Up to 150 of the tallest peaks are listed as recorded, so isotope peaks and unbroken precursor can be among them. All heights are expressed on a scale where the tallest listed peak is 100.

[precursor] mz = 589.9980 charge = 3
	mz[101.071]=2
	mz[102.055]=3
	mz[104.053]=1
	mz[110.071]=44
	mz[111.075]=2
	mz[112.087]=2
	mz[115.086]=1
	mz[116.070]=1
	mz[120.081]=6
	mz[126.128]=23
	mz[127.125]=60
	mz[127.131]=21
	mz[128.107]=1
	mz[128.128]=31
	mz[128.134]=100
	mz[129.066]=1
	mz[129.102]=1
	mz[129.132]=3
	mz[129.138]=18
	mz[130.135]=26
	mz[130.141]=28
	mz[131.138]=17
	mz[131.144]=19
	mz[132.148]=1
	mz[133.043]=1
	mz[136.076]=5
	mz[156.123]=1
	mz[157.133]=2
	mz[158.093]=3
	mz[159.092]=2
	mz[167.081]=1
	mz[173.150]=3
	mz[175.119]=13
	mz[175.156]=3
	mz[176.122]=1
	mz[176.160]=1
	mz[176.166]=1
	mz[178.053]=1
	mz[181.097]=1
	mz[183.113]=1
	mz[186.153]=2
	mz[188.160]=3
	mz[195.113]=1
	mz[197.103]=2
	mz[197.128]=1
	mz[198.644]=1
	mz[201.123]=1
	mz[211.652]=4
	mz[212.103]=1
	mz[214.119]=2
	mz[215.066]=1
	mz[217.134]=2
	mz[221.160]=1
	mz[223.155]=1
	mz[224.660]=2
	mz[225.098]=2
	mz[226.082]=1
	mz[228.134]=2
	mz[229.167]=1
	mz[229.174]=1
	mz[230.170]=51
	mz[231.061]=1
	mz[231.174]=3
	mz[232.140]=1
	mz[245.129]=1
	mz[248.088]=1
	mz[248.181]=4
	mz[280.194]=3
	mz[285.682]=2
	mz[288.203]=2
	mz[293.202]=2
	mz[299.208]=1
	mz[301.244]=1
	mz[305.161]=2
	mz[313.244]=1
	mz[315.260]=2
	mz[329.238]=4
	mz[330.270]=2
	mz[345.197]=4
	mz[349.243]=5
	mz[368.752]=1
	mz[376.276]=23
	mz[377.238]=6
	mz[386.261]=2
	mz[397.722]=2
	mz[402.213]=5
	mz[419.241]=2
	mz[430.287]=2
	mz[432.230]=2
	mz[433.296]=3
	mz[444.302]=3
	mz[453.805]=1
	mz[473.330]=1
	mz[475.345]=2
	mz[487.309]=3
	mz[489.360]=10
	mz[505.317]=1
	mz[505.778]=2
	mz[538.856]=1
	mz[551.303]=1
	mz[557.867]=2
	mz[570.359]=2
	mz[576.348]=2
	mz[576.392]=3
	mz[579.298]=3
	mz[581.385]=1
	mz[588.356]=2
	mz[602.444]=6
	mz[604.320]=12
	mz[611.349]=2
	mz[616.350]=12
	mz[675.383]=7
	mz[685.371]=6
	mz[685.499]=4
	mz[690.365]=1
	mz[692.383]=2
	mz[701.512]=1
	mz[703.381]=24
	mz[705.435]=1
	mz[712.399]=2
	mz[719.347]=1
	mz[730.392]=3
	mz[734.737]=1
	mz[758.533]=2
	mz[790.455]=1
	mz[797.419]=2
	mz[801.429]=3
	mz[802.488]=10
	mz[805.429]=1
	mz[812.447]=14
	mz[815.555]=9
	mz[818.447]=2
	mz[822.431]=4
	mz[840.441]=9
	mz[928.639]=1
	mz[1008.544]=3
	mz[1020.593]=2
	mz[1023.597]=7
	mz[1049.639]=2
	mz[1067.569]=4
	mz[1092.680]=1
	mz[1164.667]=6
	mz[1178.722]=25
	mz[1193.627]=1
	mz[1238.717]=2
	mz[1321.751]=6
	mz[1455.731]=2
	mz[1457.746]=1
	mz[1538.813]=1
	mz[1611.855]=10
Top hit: (tmt)-DSFLK(tmt)DGQPFR, probability 0.99
Mods: a TMT 6/10/11-plex tag on the N-terminus and a TMT 6/10/11-plex tag on K5
Molecular formula: C75[13C]8H128N18[15N]2O22
Mass error: +0.0 ppm
Bond coverage: 9 of 10
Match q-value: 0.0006
Source protein: Beta-galactosidase (GLB1, P16278)
Location: 39-49
Taxon: Homo sapiens
Order not shown by the fragments: P9-F10
What each peak is:
101.071,imm. Q
112.087,imm. R-NH3
120.081,imm. F
126.128,reporter
127.125,reporter
127.131,reporter
128.128,reporter
128.134,reporter
129.132,reporter
129.138,reporter
130.135,reporter
130.141,reporter
131.138,reporter
131.144,reporter
132.148,reporter M+1
158.093,y1-NH3
175.119,y1
176.122,y1 M+1
230.170,tag ion
231.174,tag ion M+1
305.161,y2-NH3
345.197,b1
402.213,y3-NH3
419.241,y3
432.230,b2
551.303,a3
579.298,b3
604.320,y5
611.349,b7 2+
675.383,b8 2+
692.383,b4
712.399,y10 2+
719.347,y6
1049.639,b5
1164.667,b6

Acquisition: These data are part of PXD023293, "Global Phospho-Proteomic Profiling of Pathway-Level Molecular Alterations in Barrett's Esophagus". The origin of the sample is Homo sapiens. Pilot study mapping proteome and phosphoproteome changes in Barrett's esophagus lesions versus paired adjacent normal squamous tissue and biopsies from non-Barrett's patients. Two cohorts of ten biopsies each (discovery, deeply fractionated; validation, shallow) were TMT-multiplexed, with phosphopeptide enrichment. Experimental condition: material: esophageal biopsy; multiplexed: Barrett's esophagus, paired adjacent normal and non-Barrett's control biopsies. Enzyme used for proteolysis: trypsin. Measured on Q Exactive HF-X. Note that fragments of known charge are reported as if singly charged.